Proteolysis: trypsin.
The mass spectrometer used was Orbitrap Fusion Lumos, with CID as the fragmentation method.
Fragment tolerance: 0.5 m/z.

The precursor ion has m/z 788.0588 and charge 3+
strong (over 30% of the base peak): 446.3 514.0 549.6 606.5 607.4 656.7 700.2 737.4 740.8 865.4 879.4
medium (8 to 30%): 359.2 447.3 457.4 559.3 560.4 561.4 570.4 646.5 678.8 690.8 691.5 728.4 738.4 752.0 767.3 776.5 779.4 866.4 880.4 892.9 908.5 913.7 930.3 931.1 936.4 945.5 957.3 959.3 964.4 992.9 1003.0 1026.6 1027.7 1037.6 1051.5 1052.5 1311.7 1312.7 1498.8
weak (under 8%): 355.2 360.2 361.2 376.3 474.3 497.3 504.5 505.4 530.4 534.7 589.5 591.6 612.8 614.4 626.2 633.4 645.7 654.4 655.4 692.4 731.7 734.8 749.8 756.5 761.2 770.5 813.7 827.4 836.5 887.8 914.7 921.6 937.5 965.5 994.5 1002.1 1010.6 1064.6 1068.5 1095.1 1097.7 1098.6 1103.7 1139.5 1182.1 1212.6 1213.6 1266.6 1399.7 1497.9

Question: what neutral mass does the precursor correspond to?
Neutral mass: 2361.155 Da; formula: (m/z − 1.00728) × 3.

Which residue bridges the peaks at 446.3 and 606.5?
With a residue mass of 160.0, cysteine (C) with carbamidomethylation matches the gap of 160.2.

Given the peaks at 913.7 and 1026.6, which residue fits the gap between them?
Gap: 112.9 | Match: leucine or isoleucine (L/I) | Residue mass: 113.1

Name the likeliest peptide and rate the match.
1) (tmt)-SLEPQEIADVSVQMC(cam)SPSR, probability 99%

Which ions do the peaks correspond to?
{"y3": 359.2, "y4": 446.3, "y5": 606.5, "y6": 737.4, "y7": 865.4, "y8": 964.4, "y9": 1051.5, "y11++": 633.4, "b3": 559.3, "b6": 913.7, "b6++": 457.4, "b7": 1026.6, "b7++": 514.0, "b8": 1097.7, "b8++": 549.6, "b10": 1311.7, "b10++": 656.7, "b11++": 700.2, "b12": 1497.9, "b13++": 813.7, "b14++": 879.4, "b15++": 959.3, "b12-H2O++": 740.8, "a5": 756.5, "y3 isotope": 360.2, "y4 isotope": 447.3, "b3 isotope": 560.4, "y6 isotope": 738.4, "b6 isotope": 914.7, "y8 isotope": 965.5, "b8 isotope": 1098.6}

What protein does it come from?
Protein ILRUN (ILRUN, Q9H6K1), residues 133 to 151.

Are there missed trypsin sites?
It has none.

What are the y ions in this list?
y3, y4, y5, y6, y7, y8, y9 and y11.

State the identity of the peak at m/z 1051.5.
Identity of m/z 1051.5: y9 - the last 9 residues (SVQMCSPSR), charge 1+.